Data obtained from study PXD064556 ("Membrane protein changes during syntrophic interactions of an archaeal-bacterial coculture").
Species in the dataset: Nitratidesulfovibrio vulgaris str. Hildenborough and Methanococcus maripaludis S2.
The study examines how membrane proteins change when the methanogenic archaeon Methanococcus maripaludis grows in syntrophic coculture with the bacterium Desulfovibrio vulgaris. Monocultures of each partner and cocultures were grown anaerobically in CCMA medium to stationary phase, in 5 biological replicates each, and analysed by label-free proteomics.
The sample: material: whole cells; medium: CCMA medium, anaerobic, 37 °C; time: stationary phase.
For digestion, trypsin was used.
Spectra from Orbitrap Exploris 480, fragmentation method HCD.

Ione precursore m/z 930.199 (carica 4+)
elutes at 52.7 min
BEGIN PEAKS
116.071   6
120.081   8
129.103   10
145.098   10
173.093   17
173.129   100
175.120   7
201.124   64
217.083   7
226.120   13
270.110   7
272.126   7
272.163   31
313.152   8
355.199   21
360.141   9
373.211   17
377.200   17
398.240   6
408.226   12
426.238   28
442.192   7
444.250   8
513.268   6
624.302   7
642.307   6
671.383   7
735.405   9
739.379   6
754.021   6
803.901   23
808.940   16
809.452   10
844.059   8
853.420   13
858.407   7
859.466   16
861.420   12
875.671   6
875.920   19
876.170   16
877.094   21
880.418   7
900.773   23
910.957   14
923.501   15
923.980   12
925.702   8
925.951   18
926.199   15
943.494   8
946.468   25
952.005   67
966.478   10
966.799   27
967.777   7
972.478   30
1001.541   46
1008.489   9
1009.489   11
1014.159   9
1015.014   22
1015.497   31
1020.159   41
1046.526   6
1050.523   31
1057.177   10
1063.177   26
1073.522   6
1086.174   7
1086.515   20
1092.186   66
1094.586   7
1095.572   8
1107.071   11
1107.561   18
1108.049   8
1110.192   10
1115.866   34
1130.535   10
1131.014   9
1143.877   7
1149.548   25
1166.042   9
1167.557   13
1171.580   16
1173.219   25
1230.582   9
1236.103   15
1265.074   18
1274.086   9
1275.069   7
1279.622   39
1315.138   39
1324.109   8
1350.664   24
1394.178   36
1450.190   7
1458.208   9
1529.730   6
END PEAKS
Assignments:
| m/z | ion |
|---|---|
| 175.120 | y1 |
| 377.200 | y3 |
| 739.379 | y13²⁺ |
| 803.901 | y14²⁺ |
| 861.420 | y15²⁺ |
| 910.957 | y16²⁺ |
| 946.468 | y17²⁺ |
| 1015.014 | y18²⁺ |
| 1050.523 | y19²⁺ |
| 1107.071 | y20²⁺ |
| 1171.580 | y21²⁺ |
| 1236.103 | y22²⁺ |
| 1279.622 | y23²⁺ |
| 853.420 | y23³⁺ |
| 1315.138 | y24²⁺ |
| 877.094 | y24³⁺ |
| 1350.664 | y25²⁺ |
| 900.773 | y25³⁺ |
| 1394.178 | y26²⁺ |
| 1458.208 | y27²⁺ |
| 972.478 | y27³⁺ |
| 1529.730 | y28²⁺ |
| 1020.159 | y28³⁺ |
| 1063.177 | y29³⁺ |
| 1092.186 | y30³⁺ |
| 1115.866 | y31³⁺ |
| 1149.548 | y32³⁺ |
| 1173.219 | y33³⁺ |
| 201.124 | b2 |
| 272.163 | b3 |
| 373.211 | b4 |
| 444.250 | b5 |
| 355.199 | b4-H2O |
| 426.238 | b5-H2O |
| 513.268 | b6-H2O |
| 642.307 | b7-H2O |
| 173.129 | a2 |
| 925.702 | p-H2O⁴⁺ |
| 925.951 | p-NH3⁴⁺ |
| 145.098 | internal AT-CO |
| 173.093 | internal AT |
| 217.083 | internal SE |
| 272.126 | internal E[Methyl]Q |
| 360.141 | internal SEE[Methyl] |
| 926.199 | p-NH3⁴⁺ M+1 |
Leading candidate: SIATASEE[Methyl]QSAASEEIAHAVDEINRITAETSDAMR
P(correct): 80%
Other possibilities: SIATASE[Methyl]EQSAASEEIAHAVDEINRITAETSDAMR (10%)
Measured neutral mass: 3716.767 Da